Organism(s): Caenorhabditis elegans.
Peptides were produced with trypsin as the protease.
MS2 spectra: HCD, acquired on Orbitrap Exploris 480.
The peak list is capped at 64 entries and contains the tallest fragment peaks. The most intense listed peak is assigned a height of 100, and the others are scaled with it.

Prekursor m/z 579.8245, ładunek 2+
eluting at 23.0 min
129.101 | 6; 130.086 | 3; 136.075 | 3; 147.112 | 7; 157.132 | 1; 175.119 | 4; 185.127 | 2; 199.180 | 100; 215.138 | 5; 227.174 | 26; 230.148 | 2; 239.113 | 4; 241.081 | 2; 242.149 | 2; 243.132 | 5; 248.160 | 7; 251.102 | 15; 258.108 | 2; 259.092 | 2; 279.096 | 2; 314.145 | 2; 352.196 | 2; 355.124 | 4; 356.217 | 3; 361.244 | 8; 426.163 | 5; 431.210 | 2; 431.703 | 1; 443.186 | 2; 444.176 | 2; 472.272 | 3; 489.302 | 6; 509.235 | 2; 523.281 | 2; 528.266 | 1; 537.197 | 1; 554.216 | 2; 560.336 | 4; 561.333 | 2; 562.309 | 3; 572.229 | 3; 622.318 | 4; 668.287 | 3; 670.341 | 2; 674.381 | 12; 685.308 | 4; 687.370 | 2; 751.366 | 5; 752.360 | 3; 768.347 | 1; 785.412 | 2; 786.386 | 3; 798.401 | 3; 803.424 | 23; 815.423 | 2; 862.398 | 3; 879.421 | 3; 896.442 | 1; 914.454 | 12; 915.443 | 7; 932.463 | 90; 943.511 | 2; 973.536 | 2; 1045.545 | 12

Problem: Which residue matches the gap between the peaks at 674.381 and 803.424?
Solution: Gap: 129.043 | Match: glutamate (E) | Residue mass: 129.043

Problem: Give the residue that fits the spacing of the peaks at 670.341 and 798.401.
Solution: A difference of 128.060 is observed; it matches glutamine (Q), residue mass 128.059.

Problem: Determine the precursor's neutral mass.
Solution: Taking the proton mass 1.00728 off the m/z and then multiplying by 2 gives 1157.634 Da.

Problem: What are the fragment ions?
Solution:
147.112  y1
248.160  y2
361.244  y3
489.302  y4
560.336  y5
674.381  y6
803.424  y7
932.463  y8
1045.545  y9
523.281  y9^2
227.174  b2
356.217  b3
670.341  b6
798.401  b7
129.101  y1-H2O
130.086  y1-NH3
230.148  y2-H2O
472.272  y4-NH3
785.412  y7-H2O
914.454  y8-H2O
915.443  y8-NH3
199.180  a2
215.138  internal-LT
241.081  internal-EE-H2O
242.149  internal-QL
243.132  internal-IE
259.092  internal-EE
314.145  internal-NAQ
443.186  internal-ENAQ

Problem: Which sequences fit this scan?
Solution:
  LIEENAQLTK [99%]

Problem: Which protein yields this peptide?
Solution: Translation initiation factor eIF2B subunit delta (eif-2bdelta, G5EFF9), residues 127 to 136.

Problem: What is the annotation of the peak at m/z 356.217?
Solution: m/z 356.217, ion b3, the first 3 residues (LIE), charge 1+.